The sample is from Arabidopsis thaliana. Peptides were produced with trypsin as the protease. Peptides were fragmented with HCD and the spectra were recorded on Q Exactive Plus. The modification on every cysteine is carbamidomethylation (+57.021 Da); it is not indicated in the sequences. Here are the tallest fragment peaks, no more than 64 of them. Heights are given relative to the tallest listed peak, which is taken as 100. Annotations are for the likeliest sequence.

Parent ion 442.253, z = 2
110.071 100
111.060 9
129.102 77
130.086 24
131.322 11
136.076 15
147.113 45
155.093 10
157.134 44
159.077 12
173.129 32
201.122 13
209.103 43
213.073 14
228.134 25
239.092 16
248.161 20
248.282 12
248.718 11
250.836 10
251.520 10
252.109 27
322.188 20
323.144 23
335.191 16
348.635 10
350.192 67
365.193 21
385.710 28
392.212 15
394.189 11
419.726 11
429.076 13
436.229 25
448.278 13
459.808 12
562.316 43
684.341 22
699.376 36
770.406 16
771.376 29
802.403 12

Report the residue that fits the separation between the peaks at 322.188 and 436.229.
The two peaks differ by 114.041; this matches asparagine (N), residue mass 114.043.

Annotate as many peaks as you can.
ion	m/z
y1 +K	147.113
y2 +T	248.161
y3 +S	335.191
y4 +I	448.278
y5 +N	562.316
y6 +H	699.376
y6^2	350.192
y7 +A	770.406
y7^2	385.710
b3 +IAH	322.188
b4 +N	436.229
y1-H2O	129.102
y1-NH3	130.086
a2	157.134
IS-CO internal	173.129
IS internal	201.122
AH internal	209.103
NI internal	228.134
HN internal	252.109
AHN internal	323.144
HNI internal	365.193
H immonium	110.071

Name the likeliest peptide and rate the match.
  IAHNISTK | confident

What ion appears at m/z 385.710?
At m/z 385.710 the ion is y7^2, which denotes the last 7 residues (AHNISTK), charge 2+.

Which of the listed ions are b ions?
b3 and b4.